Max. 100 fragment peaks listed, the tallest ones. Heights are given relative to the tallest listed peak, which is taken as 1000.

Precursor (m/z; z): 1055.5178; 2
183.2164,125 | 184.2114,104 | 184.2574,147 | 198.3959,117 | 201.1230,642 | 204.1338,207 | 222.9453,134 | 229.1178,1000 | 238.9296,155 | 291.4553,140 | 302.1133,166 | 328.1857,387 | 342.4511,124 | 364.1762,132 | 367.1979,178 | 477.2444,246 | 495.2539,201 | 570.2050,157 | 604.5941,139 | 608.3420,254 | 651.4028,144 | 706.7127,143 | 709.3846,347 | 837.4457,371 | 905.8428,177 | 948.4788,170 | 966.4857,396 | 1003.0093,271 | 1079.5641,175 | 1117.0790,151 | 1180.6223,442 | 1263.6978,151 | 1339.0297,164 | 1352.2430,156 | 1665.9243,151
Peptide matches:
1) DLVWDSDVTIEGATLQYGK (99%)
Modified residues: none | Chemical formula: C94H144N22O33 | Calculated mass: 2109.0266 Da | Precursor error: -2.6 ppm | Intensity explained: 63% | Taxon: Chlorobaculum tepidum | Neutral mass: 2109.021 Da
Annotated peaks:
| m/z | ion |
|---|---|
| 229.1178 | b2 |
| 201.1230 | a2 |
| 1180.6223 | y11 |
| 966.4857 | y9 |
| 328.1857 | b3 |
| 837.4457 | y8 |
| 709.3846 | y6 |
| 608.3420 | y5 |
| 477.2444 | y4-H2O |
| 204.1338 | y2 |
| 495.2539 | y4 |
| 367.1979 | y3 |
| 1079.5641 | y10 |
| 948.4788 | y9-H2O |
| 302.1133 | int. WD |

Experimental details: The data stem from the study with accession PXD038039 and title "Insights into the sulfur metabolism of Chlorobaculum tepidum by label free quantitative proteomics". The biological source of the sample is Chlorobaculum tepidum TLS. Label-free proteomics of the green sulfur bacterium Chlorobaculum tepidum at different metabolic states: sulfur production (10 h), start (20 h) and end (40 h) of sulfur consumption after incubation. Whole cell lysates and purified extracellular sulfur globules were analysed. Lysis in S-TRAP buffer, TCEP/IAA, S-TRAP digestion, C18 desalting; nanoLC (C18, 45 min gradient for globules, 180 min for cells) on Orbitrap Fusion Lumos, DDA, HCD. Protease: trypsin. Fragmented by HCD.